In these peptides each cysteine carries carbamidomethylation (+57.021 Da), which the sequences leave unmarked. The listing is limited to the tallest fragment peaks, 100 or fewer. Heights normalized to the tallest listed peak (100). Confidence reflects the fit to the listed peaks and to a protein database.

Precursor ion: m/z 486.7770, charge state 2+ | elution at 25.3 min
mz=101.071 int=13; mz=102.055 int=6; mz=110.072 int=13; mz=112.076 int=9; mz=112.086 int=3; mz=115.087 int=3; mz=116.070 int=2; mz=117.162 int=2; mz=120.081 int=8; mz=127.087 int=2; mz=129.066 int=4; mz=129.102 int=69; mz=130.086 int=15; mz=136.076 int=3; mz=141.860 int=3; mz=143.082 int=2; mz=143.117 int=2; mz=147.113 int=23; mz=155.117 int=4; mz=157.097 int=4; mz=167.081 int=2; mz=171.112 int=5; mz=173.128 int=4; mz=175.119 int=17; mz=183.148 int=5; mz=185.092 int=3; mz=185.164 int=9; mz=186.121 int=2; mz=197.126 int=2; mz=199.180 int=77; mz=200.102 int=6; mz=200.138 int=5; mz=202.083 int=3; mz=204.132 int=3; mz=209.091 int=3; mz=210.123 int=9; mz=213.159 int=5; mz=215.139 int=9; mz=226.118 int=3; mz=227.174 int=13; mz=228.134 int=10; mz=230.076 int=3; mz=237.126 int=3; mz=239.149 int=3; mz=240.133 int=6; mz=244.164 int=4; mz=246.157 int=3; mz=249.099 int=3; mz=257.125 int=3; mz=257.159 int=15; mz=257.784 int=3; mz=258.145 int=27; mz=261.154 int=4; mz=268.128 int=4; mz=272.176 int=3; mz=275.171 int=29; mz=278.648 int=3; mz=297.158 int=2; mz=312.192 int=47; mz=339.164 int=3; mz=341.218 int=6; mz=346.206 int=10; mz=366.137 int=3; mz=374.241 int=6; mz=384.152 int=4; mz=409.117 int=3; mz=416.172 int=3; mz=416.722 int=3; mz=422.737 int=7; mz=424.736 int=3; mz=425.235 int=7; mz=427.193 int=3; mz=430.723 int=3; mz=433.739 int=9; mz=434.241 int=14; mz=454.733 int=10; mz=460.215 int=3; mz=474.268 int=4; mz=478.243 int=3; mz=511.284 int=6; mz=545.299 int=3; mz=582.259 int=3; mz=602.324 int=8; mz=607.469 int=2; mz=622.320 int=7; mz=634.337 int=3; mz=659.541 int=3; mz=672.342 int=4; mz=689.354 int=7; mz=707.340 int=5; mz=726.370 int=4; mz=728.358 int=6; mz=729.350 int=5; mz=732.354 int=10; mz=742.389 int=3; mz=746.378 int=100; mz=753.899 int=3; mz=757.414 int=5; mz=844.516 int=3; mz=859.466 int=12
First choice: IIGSGAQAQK
Certainty: 0.99
Modifications: none | Formula: C41H73N13O14 | Calculated mass: 971.5400 Da | Precursor error: -0.6 ppm | Cleavages seen: 9 of 9 | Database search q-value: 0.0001 | Protein match: Lymphotoxin-beta (Ltb, P41155) | Species: Mus musculus | Neutral mass: 971.539 Da | Residues the ladder does not order: none
Explained peaks: {"147.113": "y1", "275.171": "y2", "346.206": "y3", "474.268": "y4", "545.299": "y5", "602.324": "y6", "689.354": "y7", "746.378": "y8", "859.466": "y9", "227.174": "b2", "129.102": "y1-H2O", "130.086": "y1-NH3", "257.159": "y2-H2O", "258.145": "y2-NH3", "672.342": "y7-NH3", "728.358": "y8-H2O", "729.350": "y8-NH3", "199.180": "a2", "202.083": "internal-GSG", "257.125": "internal-GAQ", "101.071": "Q immonium"}

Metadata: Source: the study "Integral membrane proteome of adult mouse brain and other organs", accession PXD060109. Sampled organism(s): Mus musculus. Experimental condition: genotype: wild type; material: spleen; extract: integral membrane fraction (carbonate-extracted); time: adult. The digesting enzyme was trypsin.